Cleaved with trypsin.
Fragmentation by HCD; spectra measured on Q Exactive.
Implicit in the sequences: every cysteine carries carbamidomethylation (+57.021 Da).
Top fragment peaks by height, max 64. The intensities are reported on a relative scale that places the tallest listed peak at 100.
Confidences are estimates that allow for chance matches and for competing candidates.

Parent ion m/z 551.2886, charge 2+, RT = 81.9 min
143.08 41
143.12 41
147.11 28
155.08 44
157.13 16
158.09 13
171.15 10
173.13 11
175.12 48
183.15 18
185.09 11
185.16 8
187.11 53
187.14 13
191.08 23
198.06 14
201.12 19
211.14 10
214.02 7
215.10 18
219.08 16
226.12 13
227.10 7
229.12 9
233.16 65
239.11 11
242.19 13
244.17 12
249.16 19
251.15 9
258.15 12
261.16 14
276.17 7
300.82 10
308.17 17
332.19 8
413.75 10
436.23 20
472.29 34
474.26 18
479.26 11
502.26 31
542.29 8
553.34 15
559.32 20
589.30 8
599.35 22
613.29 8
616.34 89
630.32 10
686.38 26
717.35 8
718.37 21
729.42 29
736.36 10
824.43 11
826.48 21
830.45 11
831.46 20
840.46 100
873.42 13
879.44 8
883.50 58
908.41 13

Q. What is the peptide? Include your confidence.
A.
1. SMGPLGSPLSR, confident

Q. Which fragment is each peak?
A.
616.34,y6
883.50,y9
175.12,y1
472.29,y4
729.42,y7
191.08,a2
826.48,y8
559.32,y5
219.08,b2
158.09,y1-NH3
258.15,internal LGS
413.75,y8^2+

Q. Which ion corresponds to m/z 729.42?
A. You are looking at y7 at m/z 729.42, which corresponds to the last 7 residues (LGSPLSR), charge 1+.

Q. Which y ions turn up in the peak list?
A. y1, y4, y5, y6, y7, y8 and y9.

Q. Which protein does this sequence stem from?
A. Phosphoenolpyruvate carboxykinase [GTP], mitochondrial (Pck2, F1LQJ7), residues 190 to 200; the same sequence is also encoded elsewhere (other genes: 1).